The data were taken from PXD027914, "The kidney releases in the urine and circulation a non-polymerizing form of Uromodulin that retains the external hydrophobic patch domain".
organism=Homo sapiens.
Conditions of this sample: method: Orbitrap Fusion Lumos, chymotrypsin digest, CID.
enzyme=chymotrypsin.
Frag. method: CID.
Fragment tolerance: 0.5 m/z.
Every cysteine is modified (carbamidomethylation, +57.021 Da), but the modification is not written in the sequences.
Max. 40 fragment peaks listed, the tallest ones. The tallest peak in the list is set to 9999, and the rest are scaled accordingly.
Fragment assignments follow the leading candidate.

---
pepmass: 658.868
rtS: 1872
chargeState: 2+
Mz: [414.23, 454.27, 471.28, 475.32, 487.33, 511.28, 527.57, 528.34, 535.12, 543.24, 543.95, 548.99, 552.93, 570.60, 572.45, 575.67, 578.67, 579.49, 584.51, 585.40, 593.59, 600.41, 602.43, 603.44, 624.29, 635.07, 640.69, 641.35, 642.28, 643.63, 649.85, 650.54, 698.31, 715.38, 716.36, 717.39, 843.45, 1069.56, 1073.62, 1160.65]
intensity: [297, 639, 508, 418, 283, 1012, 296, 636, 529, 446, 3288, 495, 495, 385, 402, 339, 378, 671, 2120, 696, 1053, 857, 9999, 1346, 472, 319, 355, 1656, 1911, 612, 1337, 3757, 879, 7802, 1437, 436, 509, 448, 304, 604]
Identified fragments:
  602.43 y5
  1073.62 y10
  1160.65 y11
  487.33 b5
  600.41 b6
  715.38 b7
  843.45 b8
  543.95 b10++
  593.59 b11++
  698.31 b7-NH3
  1069.56 b10-NH3
  584.51 b11-H2O++ or y5-H2O
  649.85 precursor-H2O++
  603.44 y5 13C
  716.36 b7 13C
Putative peptide: RSGSVIDQSRVL
Confidence: high
Other candidates: -
PTMs: none
Molecular formula: C54H97N19O19
Calculated mass: 1315.7208 Da
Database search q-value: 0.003
Source protein: Uromodulin (UMOD, P07911)
Position in protein: 588-599
Stretches of unproven order: G3-V5, S9-R10